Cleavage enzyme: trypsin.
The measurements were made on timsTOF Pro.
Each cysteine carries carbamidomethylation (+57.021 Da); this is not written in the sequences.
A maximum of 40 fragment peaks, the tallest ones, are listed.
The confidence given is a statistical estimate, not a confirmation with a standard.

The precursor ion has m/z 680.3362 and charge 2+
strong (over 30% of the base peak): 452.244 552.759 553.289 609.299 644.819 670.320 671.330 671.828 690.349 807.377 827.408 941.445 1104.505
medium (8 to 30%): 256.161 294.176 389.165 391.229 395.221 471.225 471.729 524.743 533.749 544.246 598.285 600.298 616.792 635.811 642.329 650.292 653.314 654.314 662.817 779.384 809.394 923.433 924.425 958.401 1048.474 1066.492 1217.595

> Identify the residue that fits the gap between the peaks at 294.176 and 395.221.
Peak-to-peak difference 101.045; matches threonine (T), residue mass 101.048.

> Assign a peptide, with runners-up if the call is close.
AALYNHHTGTFK
Certainty: almost certain, 99%
Close rivals: -

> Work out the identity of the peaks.
256.161 = b3; 294.176 = y2; 389.165 = int(NHH); 395.221 = y3; 452.244 = y4; 471.225 = y8^2; 471.729 = y8^2 M+1; 524.743 = b10-18^2; 533.749 = b10^2; 544.246 = y9-17^2; 552.759 = y9^2; 553.289 = y5; 598.285 = b11-18^2; 600.298 = y10-18^2; 609.299 = y10^2; 635.811 = y11-18^2; 642.329 = a6; 644.819 = y11^2; 670.320 = b6; 671.330 = precursor-18^2; 671.828 = precursor-17^2; 690.349 = y6; 779.384 = a7; 807.377 = b7; 809.394 = y7-18; 827.408 = y7; 923.433 = y8-18; 924.425 = y8-17; 941.445 = y8; 1048.474 = b10-18; 1066.492 = b10; 1104.505 = y9; 1217.595 = y10

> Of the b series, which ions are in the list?
b3, b6, b7 and b10.

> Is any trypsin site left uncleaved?
No missed sites.

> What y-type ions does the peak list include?
y2, y3, y4, y5, y6, y7, y8, y9, y10 and y11.

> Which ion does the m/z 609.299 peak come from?
m/z 609.299, ion y10^2, the last 10 residues (LYNHHTGTFK), charge 2+.